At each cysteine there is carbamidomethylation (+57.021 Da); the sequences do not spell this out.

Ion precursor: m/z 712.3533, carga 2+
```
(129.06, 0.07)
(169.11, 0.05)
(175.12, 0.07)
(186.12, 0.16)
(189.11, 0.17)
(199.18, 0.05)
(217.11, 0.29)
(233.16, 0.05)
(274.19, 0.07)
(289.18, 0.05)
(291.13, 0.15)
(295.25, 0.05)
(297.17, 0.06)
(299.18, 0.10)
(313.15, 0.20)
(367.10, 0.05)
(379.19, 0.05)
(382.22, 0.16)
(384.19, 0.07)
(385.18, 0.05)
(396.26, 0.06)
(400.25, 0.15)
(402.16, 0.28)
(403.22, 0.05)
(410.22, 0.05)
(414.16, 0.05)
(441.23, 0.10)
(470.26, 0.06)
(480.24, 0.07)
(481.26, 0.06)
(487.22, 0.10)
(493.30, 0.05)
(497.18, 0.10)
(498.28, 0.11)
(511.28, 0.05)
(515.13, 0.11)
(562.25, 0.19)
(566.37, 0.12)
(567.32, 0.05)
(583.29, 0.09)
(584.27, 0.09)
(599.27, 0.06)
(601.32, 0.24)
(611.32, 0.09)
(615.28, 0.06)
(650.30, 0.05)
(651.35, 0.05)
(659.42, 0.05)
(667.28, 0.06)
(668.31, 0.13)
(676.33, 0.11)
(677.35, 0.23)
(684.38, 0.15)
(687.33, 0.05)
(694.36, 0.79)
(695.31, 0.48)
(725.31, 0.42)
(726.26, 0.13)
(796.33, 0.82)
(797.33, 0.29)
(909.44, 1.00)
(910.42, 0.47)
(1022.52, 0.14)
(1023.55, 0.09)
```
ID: SEGQILAYCLNR (confidence 99%)
Chemical formula: C60H98N18O20S; Theoretical neutral mass: 1422.6925 Da; Explained intensity: 51%; Bond coverage: 9 of 11; Taxon: Mus musculus; Residues whose order the peaks leave open: S1-E2, C9-L10
Annotated peaks:
- 909.44: y7
- 796.33: y6
- 910.42: y7 isotope
- 725.31: y5
- 797.33: y6 isotope
- 217.11: b2
- 402.16: b4 or y3
- 562.25: y4
- 189.11: a2
- 1022.52: y8
- 726.26: y5 isotope
- 515.13: b5
- 498.28: b5-NH3
- 487.22: a5
- 497.18: b5-H2O
- 611.32: b6-NH3
- 1023.55: y8 isotope
- 274.19: b3
- 175.12: y1
- 289.18: y2
- 199.18: b2-H2O

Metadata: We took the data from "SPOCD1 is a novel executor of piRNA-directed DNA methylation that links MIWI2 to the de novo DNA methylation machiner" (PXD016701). The sample is from Mus musculus. Experimental condition: material: foetal testis; time: embryonic day 16.5; genotype: wild type; treatment: benzonase; extract: anti-HA immunoprecipitation. Digestion of the proteins employed trypsin. Note that the data were acquired on Orbitrap Fusion Lumos with HCD fragmentation. Fragment tolerance: 0.5 m/z.